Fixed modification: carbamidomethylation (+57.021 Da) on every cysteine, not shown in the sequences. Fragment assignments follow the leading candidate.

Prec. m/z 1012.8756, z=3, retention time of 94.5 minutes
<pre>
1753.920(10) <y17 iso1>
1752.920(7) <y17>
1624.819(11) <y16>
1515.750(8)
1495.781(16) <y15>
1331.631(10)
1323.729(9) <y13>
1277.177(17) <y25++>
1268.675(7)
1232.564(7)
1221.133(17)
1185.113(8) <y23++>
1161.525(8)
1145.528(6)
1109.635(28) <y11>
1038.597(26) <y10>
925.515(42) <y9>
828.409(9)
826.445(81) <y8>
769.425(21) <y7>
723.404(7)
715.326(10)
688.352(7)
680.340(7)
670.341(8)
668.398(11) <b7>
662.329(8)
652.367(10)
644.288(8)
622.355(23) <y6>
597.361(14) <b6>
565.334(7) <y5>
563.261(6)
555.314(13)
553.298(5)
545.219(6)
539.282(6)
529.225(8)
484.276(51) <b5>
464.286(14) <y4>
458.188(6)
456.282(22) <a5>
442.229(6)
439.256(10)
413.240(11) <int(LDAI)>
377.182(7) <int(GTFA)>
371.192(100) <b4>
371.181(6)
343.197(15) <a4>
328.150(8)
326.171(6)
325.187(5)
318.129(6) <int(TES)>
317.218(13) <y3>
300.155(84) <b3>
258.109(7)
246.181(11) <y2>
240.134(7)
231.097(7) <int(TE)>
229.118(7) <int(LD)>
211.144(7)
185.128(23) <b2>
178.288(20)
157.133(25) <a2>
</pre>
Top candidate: ALDAIIASVTESLKEGDDVALVGFGTFAVK
Confidence in the match: 99%
PTMs: none
Formula: C137H222N32O45
Monoisotopic mass: 3035.6067 Da
Intensity explained: 73%
Bonds covered: 20 of 29
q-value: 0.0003
Organism: Escherichia coli
Observed mass: 3035.605 Da
Residues the ladder does not order: A1-L2, S8-L13, G16-D17, D18-V19, V29-K30

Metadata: The analysed material came from Escherichia coli. Experimental condition: run type: fraction series; strain: K12; material: affinity pull-down eluate from cell lysate; genotype: SPA-tagged yacL; treatment: anti-FLAG pull-down, bait YacL; extract: sulfo-SDA crosslinked tryptic peptides, peptide size exclusion fraction; fraction: SEC fraction 07. enzyme=trypsin. Acquisition instrument: Orbitrap Fusion Lumos.